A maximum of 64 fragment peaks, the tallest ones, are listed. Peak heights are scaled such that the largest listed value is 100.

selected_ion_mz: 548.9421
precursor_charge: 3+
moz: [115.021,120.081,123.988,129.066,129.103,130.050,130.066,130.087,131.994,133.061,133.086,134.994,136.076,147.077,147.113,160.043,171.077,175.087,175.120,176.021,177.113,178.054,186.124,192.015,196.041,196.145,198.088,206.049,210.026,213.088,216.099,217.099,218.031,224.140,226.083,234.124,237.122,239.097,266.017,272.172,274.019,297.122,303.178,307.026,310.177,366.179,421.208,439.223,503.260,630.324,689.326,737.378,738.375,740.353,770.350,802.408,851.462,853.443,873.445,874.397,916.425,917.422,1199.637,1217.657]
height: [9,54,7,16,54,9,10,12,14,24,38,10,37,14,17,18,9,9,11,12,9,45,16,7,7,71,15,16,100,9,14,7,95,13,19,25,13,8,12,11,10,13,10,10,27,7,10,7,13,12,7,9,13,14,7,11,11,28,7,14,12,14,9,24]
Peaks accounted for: 147.113 -> y1 +K; 310.177 -> y2 +Y; 439.223 -> y3 +Q[+0.9840]; 738.375 -> y6 +EAV; 851.462 -> y7 +L; 1199.637 -> y10 +YGK; 216.099 -> b2 +TN; 129.103 -> y1-H2O; 130.087 -> y1-NH3; 147.077 -> y2-NH3++; 421.208 -> y3-H2O; 198.088 -> b2-H2O; 136.076 -> immonium Y
Candidate: TNETYGKLEAVQ[+0.9840]YK (0.90)
Modifications: deamidation on Q12 | Chemical formula: C73H113N17O26 | Calculated monoisotopic mass: 1643.8043 Da | Mass error: +0.1 ppm | Bonds covered: 7 of 13 | Source protein: Cystatin-A (CSTA, P01040) | Residues: 31-44 | Taxon: Homo sapiens | Neutral mass: 1643.804 Da

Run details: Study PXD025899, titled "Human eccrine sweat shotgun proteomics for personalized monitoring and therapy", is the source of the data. Organism of origin: Homo sapiens. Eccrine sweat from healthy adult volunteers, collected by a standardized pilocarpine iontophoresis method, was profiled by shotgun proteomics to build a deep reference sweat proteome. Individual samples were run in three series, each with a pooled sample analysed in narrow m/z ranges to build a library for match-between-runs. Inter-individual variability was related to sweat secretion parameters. Experimental condition: material: eccrine sweat; clinical group: healthy. Cleaved with trypsin. Source instrument: Q Exactive Plus. These are deconvoluted peaks, so an ion of higher charge, the precursor included, can appear at its 1+ m/z.